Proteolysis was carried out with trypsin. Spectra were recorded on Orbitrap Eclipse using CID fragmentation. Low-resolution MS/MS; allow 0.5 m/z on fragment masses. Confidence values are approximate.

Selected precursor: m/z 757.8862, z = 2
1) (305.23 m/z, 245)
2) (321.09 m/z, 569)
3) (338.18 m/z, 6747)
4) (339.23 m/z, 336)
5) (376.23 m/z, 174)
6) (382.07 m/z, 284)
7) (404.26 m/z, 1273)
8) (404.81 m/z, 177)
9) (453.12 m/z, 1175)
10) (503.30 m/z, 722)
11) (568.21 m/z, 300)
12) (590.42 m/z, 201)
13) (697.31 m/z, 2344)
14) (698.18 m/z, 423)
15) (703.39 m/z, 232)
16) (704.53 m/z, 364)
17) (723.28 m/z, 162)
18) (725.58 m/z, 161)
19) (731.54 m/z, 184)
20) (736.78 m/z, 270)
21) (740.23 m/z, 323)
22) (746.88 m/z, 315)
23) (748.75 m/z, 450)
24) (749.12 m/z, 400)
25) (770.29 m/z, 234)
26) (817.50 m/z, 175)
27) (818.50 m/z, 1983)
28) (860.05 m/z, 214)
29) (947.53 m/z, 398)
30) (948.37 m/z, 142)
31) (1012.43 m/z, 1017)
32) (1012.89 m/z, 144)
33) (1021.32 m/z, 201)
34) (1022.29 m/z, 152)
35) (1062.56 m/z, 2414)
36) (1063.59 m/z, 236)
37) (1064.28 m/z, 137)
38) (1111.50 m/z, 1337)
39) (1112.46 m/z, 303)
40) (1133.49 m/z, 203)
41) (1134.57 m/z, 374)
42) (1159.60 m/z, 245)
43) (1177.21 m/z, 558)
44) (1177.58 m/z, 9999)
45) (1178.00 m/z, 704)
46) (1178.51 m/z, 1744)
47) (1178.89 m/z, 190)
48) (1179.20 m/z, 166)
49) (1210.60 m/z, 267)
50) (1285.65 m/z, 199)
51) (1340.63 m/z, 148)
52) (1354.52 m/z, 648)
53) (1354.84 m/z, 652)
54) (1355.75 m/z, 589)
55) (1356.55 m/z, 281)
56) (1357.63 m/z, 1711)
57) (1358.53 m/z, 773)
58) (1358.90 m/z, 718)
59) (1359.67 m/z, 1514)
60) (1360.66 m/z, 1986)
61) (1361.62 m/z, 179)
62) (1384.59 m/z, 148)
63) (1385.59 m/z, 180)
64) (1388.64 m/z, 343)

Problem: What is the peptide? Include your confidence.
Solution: (tmtpro)-VVSLDEDDYR (prob. 99%)

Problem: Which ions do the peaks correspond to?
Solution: y2-NH3 (321.09), y2 (338.18), b1 (404.26), y3 (453.12), b2 (503.30), y4 (568.21), b3 (590.42), y5 (697.31), y5 M+1 (698.18), b4 (703.39), b5 (818.50), b6 (947.53), b6 M+1 (948.37), y8 (1012.43), b7 (1062.56), b7 M+1 (1063.59), y9 (1111.50), y9 M+1 (1112.46), b8-H2O (1159.60), b8 (1177.58), b9 (1340.63)

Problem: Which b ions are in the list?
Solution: b1, b2, b3, b4, b5, b6, b7, b8 and b9.

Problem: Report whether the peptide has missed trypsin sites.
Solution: It has none.